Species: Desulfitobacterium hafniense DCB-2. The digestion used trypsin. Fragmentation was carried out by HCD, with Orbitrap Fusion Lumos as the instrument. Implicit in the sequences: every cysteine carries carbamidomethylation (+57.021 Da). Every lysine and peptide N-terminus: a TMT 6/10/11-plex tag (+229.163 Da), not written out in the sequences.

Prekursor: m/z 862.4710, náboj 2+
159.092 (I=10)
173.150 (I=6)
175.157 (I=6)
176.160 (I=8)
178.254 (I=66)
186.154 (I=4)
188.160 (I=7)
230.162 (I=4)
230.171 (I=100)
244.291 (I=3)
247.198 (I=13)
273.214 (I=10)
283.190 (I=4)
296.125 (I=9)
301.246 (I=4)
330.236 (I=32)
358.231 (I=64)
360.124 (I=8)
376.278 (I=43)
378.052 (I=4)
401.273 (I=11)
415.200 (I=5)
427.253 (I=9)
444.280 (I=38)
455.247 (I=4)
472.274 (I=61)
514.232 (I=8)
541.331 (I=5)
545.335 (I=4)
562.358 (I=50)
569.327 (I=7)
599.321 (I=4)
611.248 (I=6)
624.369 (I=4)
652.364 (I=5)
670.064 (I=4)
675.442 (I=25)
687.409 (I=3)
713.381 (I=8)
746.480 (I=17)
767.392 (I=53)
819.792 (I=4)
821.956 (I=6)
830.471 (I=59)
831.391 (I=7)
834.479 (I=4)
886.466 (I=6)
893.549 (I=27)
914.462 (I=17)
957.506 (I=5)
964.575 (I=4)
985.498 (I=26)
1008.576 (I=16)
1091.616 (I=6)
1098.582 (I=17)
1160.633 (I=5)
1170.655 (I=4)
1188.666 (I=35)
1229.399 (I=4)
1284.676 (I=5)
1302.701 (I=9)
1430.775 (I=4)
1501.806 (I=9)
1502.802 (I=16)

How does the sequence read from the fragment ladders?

Neutral mass 1722.927 Da (precursor m/z 862.4710, 2+).

y fragments, read from the C-terminus, starting with one water and one proton (19.018):
y1 376.278: +357.260 = K(+229.16)
y2 562.358: +186.080 = W
y3 675.442: +113.084 = L/I
y4 746.480: +71.038 = A
y5 893.549: +147.069 = F
y6 1008.576: +115.027 = D
The gap from the last y ion to the whole peptide (MH+) is 715.36, which corresponds to a gap, not read here

b series, reading in from the N-terminus, initial value a proton (1.007):
b1 358.231: +357.224 = Q with the terminal +229.16
b2 472.274: +114.043 = N
b3 569.327: +97.053 = P
b5 831.391: +262.064 = tentatively D + M(+15.99), or M + M, order unknown

Between the cleavages of b 569.327 and y 1008.576, by the precursor mass: 147.04 = M(+15.99)

The spectrum matches QNPM[+15.9949]DFALWK, whose calculated mass is 1722.917 Da. The mass differences alone cannot distinguish L from I.

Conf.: 0.99
Explained peaks: y1+ = 376.278 | y2+ = 562.358 | y3+ = 675.442 | y4+ = 746.480 | y5+ = 893.549 | y6+ = 1008.576 | b1+ = 358.231 | b2+ = 472.274 | b3+ = 569.327 | b5+ = 831.391 | y2-NH3+ = 545.335 | y7-CH4SO+ = 1091.616 | y8-CH4SO+ = 1188.666 | b2-NH3+ = 455.247 | b4-CH4SO+ = 652.364 | b5-CH4SO+ = 767.392 | b6-CH4SO+ = 914.462 | b7-CH4SO+ = 985.498 | b8-CH4SO+ = 1098.582 | a1+ = 330.236 | a2+ = 444.280 | a3+ = 541.331 | precursor-CH4SO++ = 830.471 | int PM[+15.9949]D = 360.124 | W immonium = 159.092 | intact tag = 230.171